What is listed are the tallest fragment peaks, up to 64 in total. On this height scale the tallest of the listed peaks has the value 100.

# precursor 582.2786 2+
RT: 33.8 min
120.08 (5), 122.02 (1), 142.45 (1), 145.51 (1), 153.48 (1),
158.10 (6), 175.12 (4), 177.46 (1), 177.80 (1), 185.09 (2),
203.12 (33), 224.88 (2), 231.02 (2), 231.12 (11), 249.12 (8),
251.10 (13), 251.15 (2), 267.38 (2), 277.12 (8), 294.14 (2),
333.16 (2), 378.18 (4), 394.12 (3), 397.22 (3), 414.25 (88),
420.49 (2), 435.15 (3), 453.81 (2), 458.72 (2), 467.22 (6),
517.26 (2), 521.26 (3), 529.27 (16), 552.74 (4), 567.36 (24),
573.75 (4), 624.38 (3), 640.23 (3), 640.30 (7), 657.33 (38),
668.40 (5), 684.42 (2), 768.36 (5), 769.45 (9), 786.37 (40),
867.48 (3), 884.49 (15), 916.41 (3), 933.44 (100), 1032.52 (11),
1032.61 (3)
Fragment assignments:
y1 +R 175.12
y4 +PAA 414.25
y5 +D 529.27
y6 +Q 657.33
y7 +E 786.37
y8 +F 933.44
y8++ 467.22
y9 +V 1032.52
b2 +MV 231.12
b3 +F 378.18
y4-NH3 397.22
y6-NH3 640.30
y7-H2O 768.36
y8-NH3 916.41
a2 203.12
int FE-CO 249.12
int FE 277.12
Imm-F 120.08
Candidates, best first:
  MVFEQDPAAR (99%)
Modifications: none | Elemental formula: C50H78N14O16S | Calculated monoisotopic mass: 1162.5441 Da | Mass error: -1.2 ppm | Cleavages seen: 7 of 9 | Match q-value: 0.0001 | Observed mass: 1162.543 Da

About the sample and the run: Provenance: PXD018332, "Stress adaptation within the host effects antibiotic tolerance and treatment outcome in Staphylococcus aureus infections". This one is from Staphylococcus aureus. Conditions of this sample: extract: insoluble protein fraction, trypsin digest. The protease here was trypsin. Spectra were acquired on Q Exactive.